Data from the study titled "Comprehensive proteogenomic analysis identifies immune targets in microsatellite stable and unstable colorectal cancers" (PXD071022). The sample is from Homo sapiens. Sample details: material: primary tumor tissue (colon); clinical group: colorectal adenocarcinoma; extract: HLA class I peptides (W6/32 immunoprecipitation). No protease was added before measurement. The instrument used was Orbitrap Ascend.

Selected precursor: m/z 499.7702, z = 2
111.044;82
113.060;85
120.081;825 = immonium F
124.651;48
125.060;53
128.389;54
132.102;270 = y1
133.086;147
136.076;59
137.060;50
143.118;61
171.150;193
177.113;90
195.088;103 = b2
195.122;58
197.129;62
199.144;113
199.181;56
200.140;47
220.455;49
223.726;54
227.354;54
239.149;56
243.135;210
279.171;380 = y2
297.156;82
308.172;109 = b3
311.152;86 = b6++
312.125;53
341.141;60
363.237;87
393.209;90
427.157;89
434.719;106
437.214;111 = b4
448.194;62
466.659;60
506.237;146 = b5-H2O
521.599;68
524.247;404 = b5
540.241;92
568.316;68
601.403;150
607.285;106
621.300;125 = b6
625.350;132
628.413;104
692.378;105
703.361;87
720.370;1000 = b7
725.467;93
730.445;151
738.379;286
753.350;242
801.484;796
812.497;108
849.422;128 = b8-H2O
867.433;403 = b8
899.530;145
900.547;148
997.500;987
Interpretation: GHIESPVFI, 99%
Modifications: none
Monoisotopic mass: 997.5233 Da
Matched intensity: 40%
Backbone bonds with an ion: 7 of 8
Protein: Nuclear factor erythroid 2-related factor 2 (NFE2L2, Q16236)
Position in protein: 149-157
Order not fixed by the main ion series: G1-H2
Likely interfering peptide: VVAELLRTV/2 at m/z 500.31, with b2 199.144, y5 601.403, y6 730.445, y7 801.484, y8 900.547